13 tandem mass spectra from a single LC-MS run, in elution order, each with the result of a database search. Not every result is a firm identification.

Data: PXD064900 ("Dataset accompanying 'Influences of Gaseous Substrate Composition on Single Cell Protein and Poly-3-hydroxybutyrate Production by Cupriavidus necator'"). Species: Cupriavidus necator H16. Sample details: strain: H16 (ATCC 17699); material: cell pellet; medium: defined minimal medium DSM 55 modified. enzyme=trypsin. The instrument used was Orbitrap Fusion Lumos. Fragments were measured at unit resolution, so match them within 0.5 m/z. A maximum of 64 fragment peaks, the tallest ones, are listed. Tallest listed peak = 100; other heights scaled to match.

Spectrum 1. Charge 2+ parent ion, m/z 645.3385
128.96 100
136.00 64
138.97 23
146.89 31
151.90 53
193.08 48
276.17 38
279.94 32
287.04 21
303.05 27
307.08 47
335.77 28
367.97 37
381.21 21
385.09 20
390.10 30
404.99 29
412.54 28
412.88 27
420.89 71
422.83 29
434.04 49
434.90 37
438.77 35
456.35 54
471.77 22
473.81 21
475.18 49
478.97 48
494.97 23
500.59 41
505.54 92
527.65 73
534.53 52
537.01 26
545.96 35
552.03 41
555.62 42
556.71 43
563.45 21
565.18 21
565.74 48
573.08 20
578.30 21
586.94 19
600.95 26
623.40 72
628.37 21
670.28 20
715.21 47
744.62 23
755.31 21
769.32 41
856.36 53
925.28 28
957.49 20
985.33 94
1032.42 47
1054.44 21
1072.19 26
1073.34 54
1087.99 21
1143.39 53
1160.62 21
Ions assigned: 146.89 = y1 +K, 434.04 = y4 +ESA, 1032.42 = y9, 856.36 = b7, 985.33 = b8 +E, 1143.39 = b10 +SA, 128.96 = y1-H2O, 287.04 = y3-H2O, 1054.44 = b9-H2O
Best candidate: TRIEQIDESAK 0.99
Theoretical neutral mass: 1288.6623 Da
Protein: Uptake hydrogenase large subunit (hoxG, P31891)

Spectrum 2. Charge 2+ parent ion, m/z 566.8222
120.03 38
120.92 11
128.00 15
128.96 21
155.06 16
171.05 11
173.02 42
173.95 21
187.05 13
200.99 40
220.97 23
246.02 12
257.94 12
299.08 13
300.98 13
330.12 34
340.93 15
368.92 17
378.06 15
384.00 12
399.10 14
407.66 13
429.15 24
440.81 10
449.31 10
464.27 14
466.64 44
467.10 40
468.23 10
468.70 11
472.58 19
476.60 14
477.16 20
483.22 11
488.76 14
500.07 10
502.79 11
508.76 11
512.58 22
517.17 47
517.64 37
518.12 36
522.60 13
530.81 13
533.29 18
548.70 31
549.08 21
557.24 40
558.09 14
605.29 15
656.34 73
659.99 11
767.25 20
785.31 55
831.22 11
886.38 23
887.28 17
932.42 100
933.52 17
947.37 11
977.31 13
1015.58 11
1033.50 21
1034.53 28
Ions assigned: 300.98 = y3 +GPK, 429.15 = y4 +Q, 557.24 = y5 +K, 656.34 = y6 +V, 785.31 = y7 +E, 932.42 = y8 +F, 466.64 = y8++, 1033.50 = y9 +T, 517.17 = y9++, 200.99 = b2 +VT, 477.16 = b4 +FE, 128.96 = y1-H2O, 330.12 = b3-H2O, 173.02 = a2, 120.03 = imm(F), 558.09 = y5 isotope, 933.52 = y8 isotope
Best candidate: VTFEVKQGPK 0.99
Theoretical neutral mass: 1131.6288 Da
Protein: Cold shock-like protein CspA (H16_B0002, Q0K5B6)

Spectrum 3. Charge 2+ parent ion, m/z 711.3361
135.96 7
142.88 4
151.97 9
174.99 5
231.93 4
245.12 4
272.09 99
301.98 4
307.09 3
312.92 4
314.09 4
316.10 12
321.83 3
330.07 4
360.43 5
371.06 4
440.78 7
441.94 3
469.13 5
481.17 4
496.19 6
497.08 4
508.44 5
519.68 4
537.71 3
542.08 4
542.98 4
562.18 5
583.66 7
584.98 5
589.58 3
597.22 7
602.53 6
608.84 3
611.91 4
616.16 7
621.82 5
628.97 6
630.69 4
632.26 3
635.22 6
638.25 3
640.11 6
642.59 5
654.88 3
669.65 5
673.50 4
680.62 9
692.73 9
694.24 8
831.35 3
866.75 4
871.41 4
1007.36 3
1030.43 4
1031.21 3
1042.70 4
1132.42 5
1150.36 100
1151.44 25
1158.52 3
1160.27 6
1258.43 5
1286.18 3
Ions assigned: 174.99 = y1 +R, 1150.36 = y9, 1007.36 = a9, 272.09 = y2 or b3, 1151.44 = y9 isotope
Best candidate: SLAEDRSEFDPR 0.40

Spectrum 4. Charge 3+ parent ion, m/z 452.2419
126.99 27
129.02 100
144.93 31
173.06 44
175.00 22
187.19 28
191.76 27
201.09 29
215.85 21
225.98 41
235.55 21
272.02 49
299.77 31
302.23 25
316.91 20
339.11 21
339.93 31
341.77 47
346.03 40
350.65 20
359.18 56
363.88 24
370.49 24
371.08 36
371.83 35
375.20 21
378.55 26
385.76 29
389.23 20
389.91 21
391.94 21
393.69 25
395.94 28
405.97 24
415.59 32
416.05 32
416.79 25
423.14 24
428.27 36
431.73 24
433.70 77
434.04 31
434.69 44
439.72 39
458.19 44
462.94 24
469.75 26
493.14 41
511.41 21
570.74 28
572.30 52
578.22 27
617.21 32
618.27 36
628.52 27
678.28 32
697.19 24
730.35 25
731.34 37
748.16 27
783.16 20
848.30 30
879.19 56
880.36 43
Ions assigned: 175.00 = y1 +R, 272.02 = y2 +P, 359.18 = y3 +S, 458.19 = y4 +V, 572.30 = y5 +N, 879.19 = y8 +GSY, 578.22 = y10++ +FK, 385.76 = y10+++, 628.52 = y11++ +T, 201.09 = b2 +VT, 783.16 = b7, 173.06 = a2
Best candidate: VTFKGSYNVSPR 0.90
Theoretical neutral mass: 1353.7041 Da
Protein: Tol-Pal system protein TolB (tolB, Q0K7W5)

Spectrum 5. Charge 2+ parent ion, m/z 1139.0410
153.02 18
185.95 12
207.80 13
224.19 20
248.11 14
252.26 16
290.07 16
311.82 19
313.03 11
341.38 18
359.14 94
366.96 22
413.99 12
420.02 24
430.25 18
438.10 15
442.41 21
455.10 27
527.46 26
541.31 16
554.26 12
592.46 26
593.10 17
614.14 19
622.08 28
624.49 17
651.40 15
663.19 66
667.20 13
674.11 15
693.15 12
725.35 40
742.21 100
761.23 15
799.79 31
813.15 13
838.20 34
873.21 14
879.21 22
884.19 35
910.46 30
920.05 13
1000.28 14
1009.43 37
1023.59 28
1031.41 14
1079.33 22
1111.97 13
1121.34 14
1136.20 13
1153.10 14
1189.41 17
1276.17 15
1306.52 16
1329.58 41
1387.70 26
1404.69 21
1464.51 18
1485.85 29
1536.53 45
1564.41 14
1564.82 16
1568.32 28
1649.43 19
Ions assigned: 359.14 = y4, 430.25 = y5 +A, 742.21 = y8 +PTN, 813.15 = y9 +A, 1009.43 = y11 +PV, 1404.69 = y16, 873.21 = b11, 1464.51 = b18, 725.35 = y8-NH3, 1387.70 = y16-NH3, 554.26 = b7-NH3, 667.20 = b9-H2O
Best candidate: SASGPNGGGSTPPGGSPVAPTNAPATA 0.90
Theoretical neutral mass: 2276.0669 Da
Protein: ATP-dependent zinc metalloprotease FtsH (ftsH, Q0K8Y5)

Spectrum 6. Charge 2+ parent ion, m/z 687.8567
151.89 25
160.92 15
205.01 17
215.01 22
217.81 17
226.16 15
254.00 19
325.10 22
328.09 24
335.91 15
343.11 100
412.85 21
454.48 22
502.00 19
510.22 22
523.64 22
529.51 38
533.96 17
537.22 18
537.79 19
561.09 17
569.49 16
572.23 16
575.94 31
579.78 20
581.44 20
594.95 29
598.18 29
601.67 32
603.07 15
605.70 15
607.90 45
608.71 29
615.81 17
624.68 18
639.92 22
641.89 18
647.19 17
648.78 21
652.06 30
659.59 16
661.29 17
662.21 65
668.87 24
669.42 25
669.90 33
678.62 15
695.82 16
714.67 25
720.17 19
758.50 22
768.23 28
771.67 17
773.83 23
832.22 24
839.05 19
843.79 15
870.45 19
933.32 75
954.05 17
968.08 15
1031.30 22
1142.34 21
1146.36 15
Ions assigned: 662.21 = y6, 832.22 = y8 +GL, 933.32 = y9 +T, 343.11 = b3 +LND, 215.01 = y2-NH3, 325.10 = b3-H2O, 678.62 = prec-H2O++
Best candidate: LNDVTGLPM(+15.99)VSGR 0.90
Theoretical neutral mass: 1373.6973 Da
Protein: Outer membrane protein assembly factor BamB (bamB, Q0K965)

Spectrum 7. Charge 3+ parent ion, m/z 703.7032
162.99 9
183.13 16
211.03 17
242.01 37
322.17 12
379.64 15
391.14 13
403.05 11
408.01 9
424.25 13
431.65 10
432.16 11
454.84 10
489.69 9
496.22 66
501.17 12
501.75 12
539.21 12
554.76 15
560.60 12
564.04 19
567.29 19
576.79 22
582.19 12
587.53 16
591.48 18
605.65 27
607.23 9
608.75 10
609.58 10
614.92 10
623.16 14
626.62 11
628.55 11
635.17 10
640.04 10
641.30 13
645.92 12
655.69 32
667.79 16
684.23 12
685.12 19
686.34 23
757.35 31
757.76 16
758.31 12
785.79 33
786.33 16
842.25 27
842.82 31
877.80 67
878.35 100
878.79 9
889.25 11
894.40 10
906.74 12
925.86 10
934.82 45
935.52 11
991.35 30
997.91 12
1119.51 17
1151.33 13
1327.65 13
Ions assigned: 1327.65 = y13, 757.35 = y15++ +GE, 785.79 = y16++ +G, 842.82 = y17++ +L, 878.35 = y18++ +A, 934.82 = y19++ +L, 242.01 = b3 +GSP, 539.21 = b6 +LAL, 655.69 = y20+++ or y13-H2O++
Best candidate: GSPLALGGEAAGRDVPGEIQSK 0.90
Theoretical neutral mass: 2108.0862 Da
Protein: fructose-bisphosphatase (PHG027, Q7WXT9)

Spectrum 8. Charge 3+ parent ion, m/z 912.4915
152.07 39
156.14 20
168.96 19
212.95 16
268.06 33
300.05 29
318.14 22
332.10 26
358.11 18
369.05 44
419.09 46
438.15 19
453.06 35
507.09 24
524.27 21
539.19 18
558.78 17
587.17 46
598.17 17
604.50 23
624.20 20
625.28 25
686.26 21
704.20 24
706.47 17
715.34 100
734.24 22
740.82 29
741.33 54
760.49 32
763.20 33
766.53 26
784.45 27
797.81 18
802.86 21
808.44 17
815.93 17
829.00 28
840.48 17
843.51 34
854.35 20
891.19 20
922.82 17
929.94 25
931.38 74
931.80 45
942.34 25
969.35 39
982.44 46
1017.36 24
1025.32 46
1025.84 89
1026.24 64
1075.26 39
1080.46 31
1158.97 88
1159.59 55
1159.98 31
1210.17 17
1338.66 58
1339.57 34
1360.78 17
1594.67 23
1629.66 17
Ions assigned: 715.34 = y7, 358.11 = y7++, 843.51 = y8 +K, 942.34 = y9 +V, 1338.66 = y13, 741.33 = y15++ +AA, 931.38 = y19++, 982.44 = y20++ +T, 1025.84 = y21++ +S, 1075.26 = y22++ +V, 1158.97 = y24++ +PA, 1210.17 = y25++ +T, 318.14 = b3 +STE, 419.09 = b4 +T, 587.17 = b6 +PA, 686.26 = b7 +V, 300.05 = b3-H2O, 797.81 = y16++ or b17++, 1339.57 = y13 isotope
Best candidate: STETPAVSTPAVNAAPVSLVKPSTGPTR 0.90
Theoretical neutral mass: 2734.4501 Da
Protein: PhoH family protein (H16_A2270, Q0K9F4)

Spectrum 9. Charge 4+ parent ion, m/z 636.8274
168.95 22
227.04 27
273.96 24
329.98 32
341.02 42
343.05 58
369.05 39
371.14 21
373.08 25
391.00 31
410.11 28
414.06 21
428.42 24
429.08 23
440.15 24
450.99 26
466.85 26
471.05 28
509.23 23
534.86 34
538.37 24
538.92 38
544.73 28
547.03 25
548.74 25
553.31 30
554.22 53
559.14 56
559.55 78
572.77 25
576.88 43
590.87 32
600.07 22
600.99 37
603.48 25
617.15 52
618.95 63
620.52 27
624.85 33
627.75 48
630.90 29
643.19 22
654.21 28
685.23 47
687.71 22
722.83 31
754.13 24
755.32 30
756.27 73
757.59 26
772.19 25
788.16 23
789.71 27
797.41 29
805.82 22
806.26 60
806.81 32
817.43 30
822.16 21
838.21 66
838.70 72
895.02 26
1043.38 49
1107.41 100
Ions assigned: 772.19 = y6, 1107.41 = y9 +PHT, 654.21 = y11++ +TV, 789.71 = y14++ +AAE, 838.70 = y15++ +P, 559.55 = y15+++, 895.02 = y16++ +L, 373.08 = b4, 685.23 = b7 +LQA, 756.27 = b8 +A, 273.96 = a3, 754.13 = y13++ or y6-H2O
Best candidate: TEAALQAALPAAETVPHTLHEAM(+15.99)R 0.90
Theoretical neutral mass: 2543.2802 Da
Protein: Geranyl transferase (ispA, Q0K859)

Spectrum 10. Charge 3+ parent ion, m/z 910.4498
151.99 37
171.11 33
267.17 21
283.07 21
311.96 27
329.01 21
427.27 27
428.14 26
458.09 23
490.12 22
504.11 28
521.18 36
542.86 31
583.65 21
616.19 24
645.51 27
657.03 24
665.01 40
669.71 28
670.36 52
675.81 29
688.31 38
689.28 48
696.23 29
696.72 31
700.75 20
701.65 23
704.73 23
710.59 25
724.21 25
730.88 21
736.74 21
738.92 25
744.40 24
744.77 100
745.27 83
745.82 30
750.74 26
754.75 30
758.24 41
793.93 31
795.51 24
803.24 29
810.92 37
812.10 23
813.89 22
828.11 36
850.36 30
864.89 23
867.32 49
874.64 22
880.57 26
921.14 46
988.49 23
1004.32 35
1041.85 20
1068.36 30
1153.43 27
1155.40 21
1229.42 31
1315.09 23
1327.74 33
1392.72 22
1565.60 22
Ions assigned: 758.24 = y6, 921.14 = y7 +Y, 1068.36 = y8 +M(+15.99), 696.23 = y11++ +PLL, 744.77 = y12++ +P, 311.96 = b3 +VVI, 427.27 = b4 +D, 669.71 = b13++, 867.32 = b8-NH3, 1153.43 = b11-NH3, 1041.85 = b19-H2O++, 171.11 = a2
Best candidate: VVIDENTINGDAPPLLM(+15.99)YEEQQPK 0.90
Theoretical neutral mass: 2728.3266 Da
Protein: ATP-dependent Clp protease ATP-binding subunit ClpX (clpX, Q0KBK3)

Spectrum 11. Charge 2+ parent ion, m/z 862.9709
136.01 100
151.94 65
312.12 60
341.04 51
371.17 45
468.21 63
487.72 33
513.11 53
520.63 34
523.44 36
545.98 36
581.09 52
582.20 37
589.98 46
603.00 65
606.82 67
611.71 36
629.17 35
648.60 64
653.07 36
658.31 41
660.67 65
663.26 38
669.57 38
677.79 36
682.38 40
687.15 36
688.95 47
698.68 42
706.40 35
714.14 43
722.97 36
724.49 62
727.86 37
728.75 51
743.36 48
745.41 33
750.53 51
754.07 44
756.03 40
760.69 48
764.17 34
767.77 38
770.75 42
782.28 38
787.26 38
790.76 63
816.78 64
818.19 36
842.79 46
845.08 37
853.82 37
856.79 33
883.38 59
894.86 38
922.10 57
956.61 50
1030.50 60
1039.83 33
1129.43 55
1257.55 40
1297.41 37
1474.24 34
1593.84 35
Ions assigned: 513.11 = y4, 883.38 = y8, 1030.50 = y9 +F, 1129.43 = y10 +V, 1257.55 = y11 +Q, 629.17 = y11++, 468.21 = b5, 853.82 = prec-H2O++
Best candidate: (-17.03)-QEGAVQVFEGALPIKR 0.99
Theoretical neutral mass: 1723.9257 Da
Protein: Polyisoprenoid-binding protein (H16_A3122, Q0K724)

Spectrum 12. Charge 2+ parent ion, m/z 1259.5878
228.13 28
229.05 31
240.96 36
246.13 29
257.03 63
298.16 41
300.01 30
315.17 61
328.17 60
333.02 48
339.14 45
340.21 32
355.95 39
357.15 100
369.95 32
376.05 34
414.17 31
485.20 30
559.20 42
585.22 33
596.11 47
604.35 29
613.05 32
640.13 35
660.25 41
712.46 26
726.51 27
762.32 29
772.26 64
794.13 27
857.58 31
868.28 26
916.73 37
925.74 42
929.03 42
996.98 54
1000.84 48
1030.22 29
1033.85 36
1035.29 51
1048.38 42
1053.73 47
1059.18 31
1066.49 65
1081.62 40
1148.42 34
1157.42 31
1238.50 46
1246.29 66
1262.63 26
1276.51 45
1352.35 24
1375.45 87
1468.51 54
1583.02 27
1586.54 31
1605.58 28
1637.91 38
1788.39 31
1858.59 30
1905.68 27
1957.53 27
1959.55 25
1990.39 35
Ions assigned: 333.02 = y3 +QEG, 660.25 = y6 +VEV, 1905.68 = y18, 257.03 = b3 +ANA, 355.95 = b4 +V, 613.05 = b6 +QE, 712.46 = b7 +V, 1238.50 = b12, 1352.35 = b14 +GG, 1858.59 = b18, 1262.63 = y12-H2O, 339.14 = b4-NH3, 596.11 = b6-NH3, 794.13 = b8-NH3, 229.05 = a3
Best candidate: ANAVQEVVEAARGGDDEFVEVQEG 0.90
Theoretical neutral mass: 2517.1619 Da
Protein: Small ribosomal subunit protein uS2 (rpsB, Q0KA16)

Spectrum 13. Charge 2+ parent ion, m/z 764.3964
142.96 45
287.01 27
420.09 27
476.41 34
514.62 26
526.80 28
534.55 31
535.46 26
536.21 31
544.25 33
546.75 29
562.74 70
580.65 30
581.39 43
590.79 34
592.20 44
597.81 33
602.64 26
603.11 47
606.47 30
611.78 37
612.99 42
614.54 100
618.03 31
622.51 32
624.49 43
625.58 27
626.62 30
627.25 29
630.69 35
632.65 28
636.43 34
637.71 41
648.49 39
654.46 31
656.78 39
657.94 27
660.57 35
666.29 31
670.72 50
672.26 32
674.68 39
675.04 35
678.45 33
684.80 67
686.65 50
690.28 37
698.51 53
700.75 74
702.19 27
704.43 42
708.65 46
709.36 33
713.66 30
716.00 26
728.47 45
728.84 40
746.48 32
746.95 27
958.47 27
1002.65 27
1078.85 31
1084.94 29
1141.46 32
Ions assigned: none made
Best candidate: unidentified